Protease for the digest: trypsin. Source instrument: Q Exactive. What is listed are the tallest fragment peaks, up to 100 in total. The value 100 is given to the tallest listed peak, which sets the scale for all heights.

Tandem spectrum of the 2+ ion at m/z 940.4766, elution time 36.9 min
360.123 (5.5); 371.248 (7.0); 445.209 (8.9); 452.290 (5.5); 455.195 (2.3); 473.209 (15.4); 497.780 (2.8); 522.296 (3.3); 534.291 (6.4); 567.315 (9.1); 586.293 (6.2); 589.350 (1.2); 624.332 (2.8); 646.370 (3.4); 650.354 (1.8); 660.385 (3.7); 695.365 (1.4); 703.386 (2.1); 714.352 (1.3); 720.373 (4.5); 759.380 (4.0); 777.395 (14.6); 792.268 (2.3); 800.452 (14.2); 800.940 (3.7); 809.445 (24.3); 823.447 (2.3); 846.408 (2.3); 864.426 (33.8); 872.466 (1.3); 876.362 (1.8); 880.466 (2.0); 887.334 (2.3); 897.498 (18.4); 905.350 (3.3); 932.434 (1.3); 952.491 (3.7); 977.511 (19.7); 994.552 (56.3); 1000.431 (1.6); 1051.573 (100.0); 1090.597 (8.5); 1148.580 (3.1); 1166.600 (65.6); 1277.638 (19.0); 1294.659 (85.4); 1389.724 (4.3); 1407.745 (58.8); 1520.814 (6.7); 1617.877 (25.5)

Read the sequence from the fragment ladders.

Since the precursor at m/z 940.4766 has charge 2+, its neutral mass is 1878.939 Da.

y series from the C-terminal end, starting value H2O + H+ (19.018):
y? 589.350: +570.332 = a gap that this step does not resolve
y? 646.370: +57.020 = G
y? 703.386: +57.016 = G
y? 800.452: +97.066 = P
y? 897.498: +97.046 = P
y? 994.552: +97.054 = P
y? 1051.573: +57.021 = G
y? 1166.600: +115.027 = D
y? 1294.659: +128.059 = Q
y? 1407.745: +113.086 = L/I
y? 1617.877: +210.132 = maybe L/I + P; order not shown
Last y -> MH+ (whole peptide): 262.07 = maybe D + M(+15.99), or M + M; order not shown

b ions in order from the N-terminus, measured from a proton (1.007):
b? 360.123: +359.116 = a gap that this step does not resolve
b? 473.209: +113.086 = L/I
b? 586.293: +113.084 = L/I
b? 714.352: +128.059 = Q

Between the cleavages of b 360.123 and y 1617.877, by the precursor mass: 97.05 = P

These steps get as far as [gap 262.07]PLLQDGPPPGG[gap 570.332], leaving the gaps open. Mass does not tell L from I, so L stands for either.

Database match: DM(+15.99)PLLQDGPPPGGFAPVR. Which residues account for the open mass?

Gap 262.07 -> DM(+15.99) (262.062)
Gap 570.332 -> FAPVR (570.328)
The whole peptide comes to 1878.930 Da, against 1878.939 measured.

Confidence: 99%
Explained peaks:
1051.57 y11+
1294.66 y13+
1166.60 y12+
1407.75 y14+
994.55 y10+
1617.88 y16+
809.45 y16++
1277.64 y13-NH3+
897.50 y9+
473.21 b4+
800.45 y8+
567.32 internal PLLQD
586.29 b5+
360.12 b3+
452.29 internal PLLQ
1389.72 y14-H2O+
646.37 y6+
522.30 b5-CH4SO+
1148.58 y12-H2O+
497.78 y10++
455.20 b4-H2O+
703.39 y7+
880.47 y9-NH3+
650.35 b6-CH4SO+
695.37 y14-H2O++
714.35 b6+
589.35 y5+